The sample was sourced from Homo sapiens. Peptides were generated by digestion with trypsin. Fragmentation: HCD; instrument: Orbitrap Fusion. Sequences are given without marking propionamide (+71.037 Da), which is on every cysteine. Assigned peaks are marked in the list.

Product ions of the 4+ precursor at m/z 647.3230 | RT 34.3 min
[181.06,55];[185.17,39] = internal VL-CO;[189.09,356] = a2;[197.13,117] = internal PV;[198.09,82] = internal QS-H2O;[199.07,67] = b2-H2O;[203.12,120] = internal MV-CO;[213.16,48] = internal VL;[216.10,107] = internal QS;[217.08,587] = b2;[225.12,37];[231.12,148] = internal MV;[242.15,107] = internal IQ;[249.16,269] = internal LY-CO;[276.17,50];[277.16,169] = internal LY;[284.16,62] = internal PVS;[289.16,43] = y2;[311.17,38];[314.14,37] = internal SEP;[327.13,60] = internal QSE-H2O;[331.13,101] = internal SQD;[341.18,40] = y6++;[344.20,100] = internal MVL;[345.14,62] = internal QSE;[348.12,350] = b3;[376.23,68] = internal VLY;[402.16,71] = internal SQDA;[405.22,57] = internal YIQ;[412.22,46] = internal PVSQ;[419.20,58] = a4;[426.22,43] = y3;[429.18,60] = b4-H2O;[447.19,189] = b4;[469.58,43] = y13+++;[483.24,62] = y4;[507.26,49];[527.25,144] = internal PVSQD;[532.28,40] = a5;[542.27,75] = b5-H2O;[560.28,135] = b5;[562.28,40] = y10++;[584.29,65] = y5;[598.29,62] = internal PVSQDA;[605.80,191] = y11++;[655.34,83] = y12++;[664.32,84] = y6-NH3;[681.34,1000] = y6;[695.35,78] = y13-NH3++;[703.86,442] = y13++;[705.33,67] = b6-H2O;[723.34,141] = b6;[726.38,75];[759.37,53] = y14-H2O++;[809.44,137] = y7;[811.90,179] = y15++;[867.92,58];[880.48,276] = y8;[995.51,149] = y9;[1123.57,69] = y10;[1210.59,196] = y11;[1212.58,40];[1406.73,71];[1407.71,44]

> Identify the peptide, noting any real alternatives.
- SEMVLYIQSEPVSQDAKPTGHNR [99%]

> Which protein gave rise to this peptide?
Supervillin (SVIL, O95425), residues 513 to 535.

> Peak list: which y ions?
y2, y3, y4, y5, y6, y7, y8, y9, y10, y11, y12, y13 and y15.

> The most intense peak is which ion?
Identity of m/z 681.34: y6 - the last 6 residues (PTGHNR), charge 1+.